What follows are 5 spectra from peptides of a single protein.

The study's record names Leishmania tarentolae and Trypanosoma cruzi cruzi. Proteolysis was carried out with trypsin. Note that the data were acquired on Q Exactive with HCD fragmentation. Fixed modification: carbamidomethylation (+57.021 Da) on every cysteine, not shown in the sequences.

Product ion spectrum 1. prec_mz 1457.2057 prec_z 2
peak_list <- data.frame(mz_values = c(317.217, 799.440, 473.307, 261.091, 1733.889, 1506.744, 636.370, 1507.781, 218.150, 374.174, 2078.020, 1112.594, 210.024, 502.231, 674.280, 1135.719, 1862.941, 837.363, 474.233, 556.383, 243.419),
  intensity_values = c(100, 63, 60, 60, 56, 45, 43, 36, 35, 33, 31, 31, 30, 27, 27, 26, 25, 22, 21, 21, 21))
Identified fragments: 218.150: y2, 317.217: y3, 473.307: y5, 636.370: y6, 799.440: y7, 1112.594: y10, 1506.744: y13, 1733.889: y16, 1862.941: y17, 261.091: b2, 374.174: b3, 502.231: b4, 674.280: b6
Call: MELQGDYLTEGGLHQEALEYYGVVAK, 0.99

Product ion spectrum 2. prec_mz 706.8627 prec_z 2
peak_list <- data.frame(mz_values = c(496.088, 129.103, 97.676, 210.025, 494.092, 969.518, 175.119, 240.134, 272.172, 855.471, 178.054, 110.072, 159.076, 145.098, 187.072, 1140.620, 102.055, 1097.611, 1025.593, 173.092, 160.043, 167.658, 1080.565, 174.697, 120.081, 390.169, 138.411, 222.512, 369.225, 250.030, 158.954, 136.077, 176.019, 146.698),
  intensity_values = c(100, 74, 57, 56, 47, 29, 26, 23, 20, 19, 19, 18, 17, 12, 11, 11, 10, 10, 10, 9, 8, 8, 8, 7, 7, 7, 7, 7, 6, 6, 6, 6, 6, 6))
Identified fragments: 175.119: y1, 855.471: y6, 969.518: y7, 1097.611: y8, 187.072: b2, 159.076: a2, 102.055: immonium E, 120.081: immonium F, 136.077: immonium Y
Call: DAEKNFEKYIR, 0.99

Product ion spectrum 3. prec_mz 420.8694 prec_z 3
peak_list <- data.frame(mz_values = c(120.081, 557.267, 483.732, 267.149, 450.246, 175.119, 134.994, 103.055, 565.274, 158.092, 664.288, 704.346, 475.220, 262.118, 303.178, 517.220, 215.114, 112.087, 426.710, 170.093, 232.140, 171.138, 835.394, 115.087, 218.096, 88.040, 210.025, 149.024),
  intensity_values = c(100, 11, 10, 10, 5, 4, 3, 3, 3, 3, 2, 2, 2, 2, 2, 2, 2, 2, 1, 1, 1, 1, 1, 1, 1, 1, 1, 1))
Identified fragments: 175.119: y1, 232.140: y2, 303.178: y3, 450.246: y4, 565.274: y5, 426.710: y7²⁺, 483.732: y8²⁺, 557.267: y9²⁺, 158.092: y1-NH3, 215.114: y2-NH3, 704.346: y6-NH3, 835.394: y7-NH3, 475.220: y8-NH3²⁺, 267.149: a2, 262.118: int(FN), 517.220: int(NMRD), 88.040: immonium D, 112.087: immonium R-NH3, 120.081: immonium F
Call: FFNMRDFAGR, 0.99

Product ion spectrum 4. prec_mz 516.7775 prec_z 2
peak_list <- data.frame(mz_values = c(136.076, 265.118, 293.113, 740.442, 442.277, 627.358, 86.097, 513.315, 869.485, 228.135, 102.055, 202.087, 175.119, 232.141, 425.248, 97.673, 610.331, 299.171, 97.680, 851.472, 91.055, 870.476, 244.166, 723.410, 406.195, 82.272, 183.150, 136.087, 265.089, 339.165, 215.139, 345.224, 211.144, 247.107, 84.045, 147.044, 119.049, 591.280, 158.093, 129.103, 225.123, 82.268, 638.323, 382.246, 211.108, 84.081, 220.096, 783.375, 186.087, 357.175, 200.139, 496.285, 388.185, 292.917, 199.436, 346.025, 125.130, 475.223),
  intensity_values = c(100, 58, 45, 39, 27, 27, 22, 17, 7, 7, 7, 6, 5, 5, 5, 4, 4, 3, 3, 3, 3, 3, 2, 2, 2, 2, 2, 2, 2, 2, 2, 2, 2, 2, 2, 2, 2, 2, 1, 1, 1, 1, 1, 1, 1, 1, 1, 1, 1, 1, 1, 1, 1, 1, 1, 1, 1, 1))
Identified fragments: 175.119: y1, 232.141: y2, 345.224: y3, 442.277: y4, 513.315: y5, 627.358: y6, 740.442: y7, 869.485: y8, 293.113: b2, 406.195: b3, 591.280: b5, 158.093: y1-NH3, 425.248: y4-NH3, 496.285: y5-NH3, 610.331: y6-NH3, 723.410: y7-NH3, 851.472: y8-H2O, 388.185: b3-H2O, 265.118: a2, 183.150: int(PI-CO), 186.087: int(NA), 200.139: int(LN-CO), 211.144: int(PI), 228.135: int(LN), 299.171: int(LNA), 339.165: int(ELN-H2O), 357.175: int(ELN), 84.045: immonium E-H2O, 86.097: immonium L/I, 102.055: immonium E, 136.076: immonium Y
Call: YELNAPIGR, 0.99

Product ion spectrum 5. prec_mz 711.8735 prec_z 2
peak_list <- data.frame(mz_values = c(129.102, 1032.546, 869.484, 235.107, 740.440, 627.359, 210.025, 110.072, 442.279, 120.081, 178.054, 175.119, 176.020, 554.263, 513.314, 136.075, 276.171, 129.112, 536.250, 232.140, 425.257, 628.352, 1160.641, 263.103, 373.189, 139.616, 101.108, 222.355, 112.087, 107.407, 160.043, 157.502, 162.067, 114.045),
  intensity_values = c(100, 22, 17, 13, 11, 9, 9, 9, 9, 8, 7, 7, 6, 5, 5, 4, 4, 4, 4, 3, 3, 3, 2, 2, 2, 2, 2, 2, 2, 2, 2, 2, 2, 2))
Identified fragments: 175.119: y1, 232.140: y2, 442.279: y4, 513.314: y5, 627.359: y6, 740.440: y7, 869.484: y8, 1032.546: y9, 1160.641: y10, 263.103: b2, 554.263: b4, 373.189: b3-H2O, 536.250: b4-H2O, 235.107: a2, 276.171: int(FK), 101.108: immonium K, 112.087: immonium R-NH3, 120.081: immonium F, 129.112: immonium R, 136.075: immonium Y
Call: DFKYELNAPIGR, 0.99

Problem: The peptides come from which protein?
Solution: Uncharacterized protein (LtaPh_3026500, A0A640KMQ3, Leishmania tarentolae).

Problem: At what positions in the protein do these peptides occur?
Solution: MELQGDYLTEGGLHQEALEYYGVVAK (219-244), FFNMRDFAGR (410-419), DFKYELNAPIGR (456-467), YELNAPIGR (459-467), DAEKNFEKYIR (499-509).

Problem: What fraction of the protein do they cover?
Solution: covered=59; length=515 residues; coverage=11%